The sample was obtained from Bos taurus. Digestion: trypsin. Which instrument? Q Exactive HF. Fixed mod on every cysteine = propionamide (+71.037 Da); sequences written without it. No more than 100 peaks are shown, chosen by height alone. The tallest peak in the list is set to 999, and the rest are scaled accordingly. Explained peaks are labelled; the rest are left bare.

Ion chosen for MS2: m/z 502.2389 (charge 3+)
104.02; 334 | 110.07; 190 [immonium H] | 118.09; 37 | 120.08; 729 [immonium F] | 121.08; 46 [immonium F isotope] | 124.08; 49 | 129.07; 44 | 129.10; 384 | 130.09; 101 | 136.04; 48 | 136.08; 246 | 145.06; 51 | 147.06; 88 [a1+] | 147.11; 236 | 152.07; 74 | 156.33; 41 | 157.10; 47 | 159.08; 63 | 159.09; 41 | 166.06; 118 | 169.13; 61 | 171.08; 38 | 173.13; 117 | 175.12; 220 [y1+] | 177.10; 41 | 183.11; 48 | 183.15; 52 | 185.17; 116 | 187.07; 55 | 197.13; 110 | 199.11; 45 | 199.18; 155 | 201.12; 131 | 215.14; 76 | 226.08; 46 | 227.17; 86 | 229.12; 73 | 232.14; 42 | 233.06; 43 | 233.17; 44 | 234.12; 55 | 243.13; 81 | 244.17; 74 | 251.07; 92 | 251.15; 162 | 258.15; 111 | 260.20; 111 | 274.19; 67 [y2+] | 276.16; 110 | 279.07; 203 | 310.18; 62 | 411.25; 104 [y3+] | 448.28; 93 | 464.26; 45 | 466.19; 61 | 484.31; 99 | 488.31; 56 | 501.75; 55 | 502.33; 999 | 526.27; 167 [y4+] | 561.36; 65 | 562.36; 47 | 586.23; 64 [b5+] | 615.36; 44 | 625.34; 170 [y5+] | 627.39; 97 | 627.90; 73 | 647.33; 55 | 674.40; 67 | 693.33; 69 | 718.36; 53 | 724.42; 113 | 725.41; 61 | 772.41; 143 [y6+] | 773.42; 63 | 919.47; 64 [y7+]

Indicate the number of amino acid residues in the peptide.
It has 12 residues.

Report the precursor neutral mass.
1503.695 Da = 3 × (m/z − 1.00728).

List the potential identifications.
CPENAFFVDHVR
Posterior probability: 0.99
Next best: none

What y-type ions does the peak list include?
y1, y2, y3, y4, y5, y6 and y7.